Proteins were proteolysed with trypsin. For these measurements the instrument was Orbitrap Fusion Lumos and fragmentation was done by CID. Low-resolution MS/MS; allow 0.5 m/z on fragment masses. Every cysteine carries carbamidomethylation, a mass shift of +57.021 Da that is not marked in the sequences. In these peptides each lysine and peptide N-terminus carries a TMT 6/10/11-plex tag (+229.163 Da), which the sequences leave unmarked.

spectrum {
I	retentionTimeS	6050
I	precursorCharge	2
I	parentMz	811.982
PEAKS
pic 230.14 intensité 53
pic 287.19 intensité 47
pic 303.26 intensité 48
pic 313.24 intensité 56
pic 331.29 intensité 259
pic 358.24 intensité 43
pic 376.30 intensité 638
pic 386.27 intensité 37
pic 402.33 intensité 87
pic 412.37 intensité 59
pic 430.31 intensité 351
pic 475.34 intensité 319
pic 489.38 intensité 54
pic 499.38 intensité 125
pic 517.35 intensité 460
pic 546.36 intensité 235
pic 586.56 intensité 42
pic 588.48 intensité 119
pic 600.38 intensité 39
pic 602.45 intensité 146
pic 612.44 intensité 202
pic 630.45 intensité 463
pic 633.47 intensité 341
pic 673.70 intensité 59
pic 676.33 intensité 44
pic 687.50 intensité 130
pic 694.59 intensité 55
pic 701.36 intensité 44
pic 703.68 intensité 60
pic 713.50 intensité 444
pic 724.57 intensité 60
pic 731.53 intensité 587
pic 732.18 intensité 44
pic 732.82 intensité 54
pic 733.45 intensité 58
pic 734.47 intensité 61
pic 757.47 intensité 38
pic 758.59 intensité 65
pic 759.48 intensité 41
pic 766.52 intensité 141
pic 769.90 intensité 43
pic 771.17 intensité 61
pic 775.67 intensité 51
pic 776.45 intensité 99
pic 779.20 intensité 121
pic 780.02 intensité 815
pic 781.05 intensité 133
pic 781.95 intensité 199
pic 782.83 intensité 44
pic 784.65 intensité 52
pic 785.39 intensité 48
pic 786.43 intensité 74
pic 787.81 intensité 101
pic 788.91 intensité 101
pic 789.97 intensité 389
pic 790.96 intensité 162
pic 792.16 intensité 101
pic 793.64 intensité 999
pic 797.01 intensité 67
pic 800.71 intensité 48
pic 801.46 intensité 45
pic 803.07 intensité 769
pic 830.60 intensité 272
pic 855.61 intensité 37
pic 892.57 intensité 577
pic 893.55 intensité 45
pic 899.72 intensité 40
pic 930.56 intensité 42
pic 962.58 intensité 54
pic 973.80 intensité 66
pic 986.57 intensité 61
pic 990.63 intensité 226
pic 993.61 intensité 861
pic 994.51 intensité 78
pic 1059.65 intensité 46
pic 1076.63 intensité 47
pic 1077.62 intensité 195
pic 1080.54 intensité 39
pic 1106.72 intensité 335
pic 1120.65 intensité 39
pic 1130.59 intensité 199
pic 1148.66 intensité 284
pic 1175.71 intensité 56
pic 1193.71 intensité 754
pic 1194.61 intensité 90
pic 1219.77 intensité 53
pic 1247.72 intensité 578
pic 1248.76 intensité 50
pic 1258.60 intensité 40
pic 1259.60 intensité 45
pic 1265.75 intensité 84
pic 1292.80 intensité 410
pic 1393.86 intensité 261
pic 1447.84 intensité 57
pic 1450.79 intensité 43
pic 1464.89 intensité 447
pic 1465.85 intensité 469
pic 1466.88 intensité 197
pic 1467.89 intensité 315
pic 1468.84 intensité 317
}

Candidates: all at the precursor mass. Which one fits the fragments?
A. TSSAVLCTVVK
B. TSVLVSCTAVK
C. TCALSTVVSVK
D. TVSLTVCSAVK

TVSLTVCSAVK, listed as D. Matches among the b and y ions: 7 for A, 12 for B, 7 for C and 20 for D.

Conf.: 99%
Peak identities:
303.26  a1
331.29  b1
358.24  y1-H2O
376.30  y1
402.33  a2
412.37  b2-H2O
430.31  b2
475.34  y2
489.38  a3
499.38  b3-H2O
517.35  b3
546.36  y3
588.48  y9-H2O^2+
602.45  a4
612.44  b4-H2O
630.45  b4
633.47  y4
713.50  b5-H2O
731.53  b5
776.45  y5-NH3
793.64  y5
803.07  prec-H2O^2+
830.60  b6
892.57  y6
893.55  y6 isotope
962.58  a7
990.63  b7
993.61  y7
994.51  y7 isotope
1059.65  b8-H2O
1077.62  b8
1106.72  y8
1120.65  a9
1130.59  b9-H2O
1148.66  b9
1175.71  y9-H2O
1193.71  y9
1194.61  y9 isotope
1219.77  a10
1247.72  b10
1248.76  b10 isotope
1292.80  y10